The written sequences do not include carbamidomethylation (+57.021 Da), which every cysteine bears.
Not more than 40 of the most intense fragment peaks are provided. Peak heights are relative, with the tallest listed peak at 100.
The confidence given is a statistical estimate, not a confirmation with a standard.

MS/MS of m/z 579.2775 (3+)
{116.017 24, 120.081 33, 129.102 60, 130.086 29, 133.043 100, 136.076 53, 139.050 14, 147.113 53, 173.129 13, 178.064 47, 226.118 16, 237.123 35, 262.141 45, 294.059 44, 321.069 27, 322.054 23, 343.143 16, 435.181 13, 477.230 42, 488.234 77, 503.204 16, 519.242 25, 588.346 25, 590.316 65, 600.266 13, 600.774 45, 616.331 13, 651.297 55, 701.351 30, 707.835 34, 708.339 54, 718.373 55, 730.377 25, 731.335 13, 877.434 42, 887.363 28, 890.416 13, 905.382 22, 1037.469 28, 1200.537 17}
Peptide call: DGDKSPMSSLQISNEK [probable, 90%]
Chemical formula: C70H118N20O29S; Precursor error: +0.7 ppm; Bond coverage: 6 of 15; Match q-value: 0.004; Protein's organism: Homo sapiens; Observed mass: 1734.811 Da
Peak annotations:
{116.017 24 (n/a), 120.081 33 (n/a), 129.102 60 (y1-H2O), 130.086 29 (y1-NH3), 133.043 100 (n/a), 136.076 53 (n/a), 139.050 14 (n/a), 147.113 53 (y1), 173.129 13 (n/a), 178.064 47 (n/a), 226.118 16 (n/a), 237.123 35 (n/a), 262.141 45 (n/a), 294.059 44 (n/a), 321.069 27 (n/a), 322.054 23 (n/a), 343.143 16 (n/a), 435.181 13 (n/a), 477.230 42 (y4), 488.234 77 (n/a), 503.204 16 (b5), 519.242 25 (n/a), 588.346 25 (n/a), 590.316 65 (y5), 600.266 13 (b6), 600.774 45 (n/a), 616.331 13 (n/a), 651.297 55 (n/a), 701.351 30 (y6-NH3), 707.835 34 (n/a), 708.339 54 (n/a), 718.373 55 (y6), 730.377 25 (n/a), 731.335 13 (n/a), 877.434 42 (n/a), 887.363 28 (b9-H2O), 890.416 13 (n/a), 905.382 22 (n/a), 1037.469 28 (n/a), 1200.537 17 (n/a)}

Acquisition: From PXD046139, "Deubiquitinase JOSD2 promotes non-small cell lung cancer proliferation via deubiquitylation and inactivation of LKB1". Organism(s): Homo sapiens. The sample: material: cell lysate affinity pull-down. The enzyme used for digestion was trypsin. MS/MS on Q Exactive Plus, fragmentation by HCD.